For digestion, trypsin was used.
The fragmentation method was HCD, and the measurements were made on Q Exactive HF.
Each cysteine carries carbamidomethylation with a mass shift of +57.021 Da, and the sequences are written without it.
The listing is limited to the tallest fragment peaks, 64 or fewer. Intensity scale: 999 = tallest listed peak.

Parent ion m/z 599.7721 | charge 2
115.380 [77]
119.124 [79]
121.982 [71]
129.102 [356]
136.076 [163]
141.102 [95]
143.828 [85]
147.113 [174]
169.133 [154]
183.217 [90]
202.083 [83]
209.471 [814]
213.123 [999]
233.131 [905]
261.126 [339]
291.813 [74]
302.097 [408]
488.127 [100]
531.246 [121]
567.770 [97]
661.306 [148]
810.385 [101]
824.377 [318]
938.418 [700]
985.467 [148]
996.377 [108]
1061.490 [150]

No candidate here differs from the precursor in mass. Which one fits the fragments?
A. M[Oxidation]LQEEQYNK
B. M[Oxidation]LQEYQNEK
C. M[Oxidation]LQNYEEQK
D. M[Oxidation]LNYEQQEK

Candidate D: M[Oxidation]LNYEQQEK. Matched b and y ions: 3 for A, 3 for B, 3 for C and 5 for D.

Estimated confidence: secure
Explained peaks: y1-H2O at 129.102, imm Y at 136.076, y1 at 147.113, a2 at 233.131, b2 at 261.126, precursor-CH4SO^2 at 567.770, y5 at 661.306, y6 at 824.377, y7 at 938.418